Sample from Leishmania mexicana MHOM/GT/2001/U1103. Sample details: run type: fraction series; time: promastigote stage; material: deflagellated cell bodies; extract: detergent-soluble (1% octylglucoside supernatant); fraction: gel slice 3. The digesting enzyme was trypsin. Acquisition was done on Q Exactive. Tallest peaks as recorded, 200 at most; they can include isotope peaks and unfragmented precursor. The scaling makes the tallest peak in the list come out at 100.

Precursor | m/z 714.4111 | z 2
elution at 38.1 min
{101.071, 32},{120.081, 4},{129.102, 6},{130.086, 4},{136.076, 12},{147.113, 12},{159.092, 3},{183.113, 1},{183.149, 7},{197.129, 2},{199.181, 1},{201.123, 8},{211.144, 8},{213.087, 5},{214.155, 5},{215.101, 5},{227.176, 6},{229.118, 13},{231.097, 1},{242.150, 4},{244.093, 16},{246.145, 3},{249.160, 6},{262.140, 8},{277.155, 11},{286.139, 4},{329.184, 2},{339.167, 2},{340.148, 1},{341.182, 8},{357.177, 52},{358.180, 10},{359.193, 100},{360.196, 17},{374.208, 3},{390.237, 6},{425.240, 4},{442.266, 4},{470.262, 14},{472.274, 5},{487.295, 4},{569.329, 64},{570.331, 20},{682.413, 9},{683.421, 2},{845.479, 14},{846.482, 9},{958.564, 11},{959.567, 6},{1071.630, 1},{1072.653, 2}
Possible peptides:
#1 LDQLIYIPLPDK, probability 99%
Molecular formula: C68H110N14O19 | Calculated mass: 1426.8072 Da | Intensity explained: 95% | Bonds covered: 10 of 11 | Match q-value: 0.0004 | Observed mass: 1426.808 Da | Stretches of unproven order: L1-D2
Fragment matches: y3 = 359.19 | y5 = 569.33 | b3 = 357.18 | immonium Q = 101.07 | y5 isotope = 570.33 | y3 isotope = 360.20 | int DQ = 244.09 | b4 = 470.26 | y7 = 845.48 | b2 = 229.12 | immonium Y = 136.08 | y1 = 147.11 | int IY = 277.16 | y8 = 958.56 | b3 isotope = 358.18 | y7 isotope = 846.48 | y6 = 682.41 | y2 = 262.14 | int IP = 211.14 | a2 = 201.12 | y3-H2O = 341.18 | int IP-CO = 183.15 | int IY-CO = 249.16 | int LIY = 390.24 | y1-H2O = 129.10 | y8 isotope = 959.57 | int LI = 227.18 | int PD = 213.09 | int QL-CO = 214.16 | y4 = 472.27 | int QL = 242.15 | a4 = 442.27 | y1-NH3 = 130.09 | int IYIP = 487.30 | int YIP = 374.21 | y6 isotope = 683.42 | a3 = 329.18 | b3-H2O = 339.17 | int LI-CO = 199.18 | b3-NH3 = 340.15